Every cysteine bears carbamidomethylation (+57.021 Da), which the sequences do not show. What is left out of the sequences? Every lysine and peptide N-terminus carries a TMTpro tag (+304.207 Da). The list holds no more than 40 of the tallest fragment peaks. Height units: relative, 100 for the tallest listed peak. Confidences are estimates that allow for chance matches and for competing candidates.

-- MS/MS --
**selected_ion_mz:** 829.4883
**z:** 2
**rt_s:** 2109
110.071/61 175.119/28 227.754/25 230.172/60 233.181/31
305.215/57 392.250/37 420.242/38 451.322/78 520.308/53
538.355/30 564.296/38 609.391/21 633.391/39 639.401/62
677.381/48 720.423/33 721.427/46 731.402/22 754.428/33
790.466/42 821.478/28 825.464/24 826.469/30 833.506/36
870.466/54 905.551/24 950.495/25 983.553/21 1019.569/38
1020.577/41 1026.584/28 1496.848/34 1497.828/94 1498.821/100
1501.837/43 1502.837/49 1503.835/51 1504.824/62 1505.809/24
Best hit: SQLSLADSTK
Estimated confidence: 0.98
Calculated mass: 1656.9543 Da
Precursor error: +4.6 ppm
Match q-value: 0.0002
Neutral mass: 1656.962 Da
Order taken from the database: S8-T9
Identified fragments: 305.215 cleaved tag; 392.250 b1; 451.322 y1; 520.308 b2; 633.391 b3; 639.401 y3; 720.423 b4; 754.428 y4; 825.464 y5; 833.506 b5; 1019.569 b7; 1020.577 b7 isotope

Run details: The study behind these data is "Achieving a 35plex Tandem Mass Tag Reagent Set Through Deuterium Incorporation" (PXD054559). The sample under study is from Homo sapiens. Recorded for this sample: material: cells. The digestion used trypsin. Fragmentation method: HCD.